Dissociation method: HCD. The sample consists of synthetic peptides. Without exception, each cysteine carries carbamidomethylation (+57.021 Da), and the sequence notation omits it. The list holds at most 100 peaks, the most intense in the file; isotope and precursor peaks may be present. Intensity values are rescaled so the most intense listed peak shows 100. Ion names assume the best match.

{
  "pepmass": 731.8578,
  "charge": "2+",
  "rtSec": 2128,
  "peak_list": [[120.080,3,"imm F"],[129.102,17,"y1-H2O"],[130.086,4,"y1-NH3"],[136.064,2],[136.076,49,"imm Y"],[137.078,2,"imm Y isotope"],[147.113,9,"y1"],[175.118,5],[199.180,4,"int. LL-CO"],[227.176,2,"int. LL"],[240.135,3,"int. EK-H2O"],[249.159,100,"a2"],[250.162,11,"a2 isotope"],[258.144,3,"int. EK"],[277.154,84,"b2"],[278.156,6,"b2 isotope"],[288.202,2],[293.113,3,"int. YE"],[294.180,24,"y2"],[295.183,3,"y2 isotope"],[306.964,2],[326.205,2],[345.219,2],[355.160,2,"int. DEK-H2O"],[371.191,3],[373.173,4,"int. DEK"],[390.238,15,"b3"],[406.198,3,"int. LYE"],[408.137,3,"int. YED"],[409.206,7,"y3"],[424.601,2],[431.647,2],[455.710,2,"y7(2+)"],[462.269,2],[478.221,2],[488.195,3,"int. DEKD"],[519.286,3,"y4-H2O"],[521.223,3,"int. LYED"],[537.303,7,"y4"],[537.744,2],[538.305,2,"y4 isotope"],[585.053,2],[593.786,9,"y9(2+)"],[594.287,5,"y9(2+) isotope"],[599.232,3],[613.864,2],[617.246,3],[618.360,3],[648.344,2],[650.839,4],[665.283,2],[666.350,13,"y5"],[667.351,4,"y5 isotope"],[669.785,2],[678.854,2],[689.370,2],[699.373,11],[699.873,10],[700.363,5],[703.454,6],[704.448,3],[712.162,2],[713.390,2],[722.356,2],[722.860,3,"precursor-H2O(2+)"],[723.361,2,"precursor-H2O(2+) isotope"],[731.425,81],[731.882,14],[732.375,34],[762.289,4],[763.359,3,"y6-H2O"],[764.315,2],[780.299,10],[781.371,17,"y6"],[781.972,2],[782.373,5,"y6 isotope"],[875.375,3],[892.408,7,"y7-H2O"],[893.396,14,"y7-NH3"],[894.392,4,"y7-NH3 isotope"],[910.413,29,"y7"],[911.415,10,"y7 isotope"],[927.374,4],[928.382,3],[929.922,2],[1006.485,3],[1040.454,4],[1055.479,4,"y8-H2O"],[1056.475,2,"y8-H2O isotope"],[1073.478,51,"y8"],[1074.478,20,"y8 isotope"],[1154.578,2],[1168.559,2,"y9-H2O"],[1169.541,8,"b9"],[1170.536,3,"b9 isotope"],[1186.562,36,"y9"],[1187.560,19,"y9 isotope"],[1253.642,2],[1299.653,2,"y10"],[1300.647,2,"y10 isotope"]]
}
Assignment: YLLYEDEKDFK
Confidence: confident, 99%
PTMs: none
Calculated mass: 1461.7028 Da
Mass error: -1.2 ppm
Intensity explained: 71%
Neutral mass: 1461.701 Da
Residues whose order the peaks leave open: none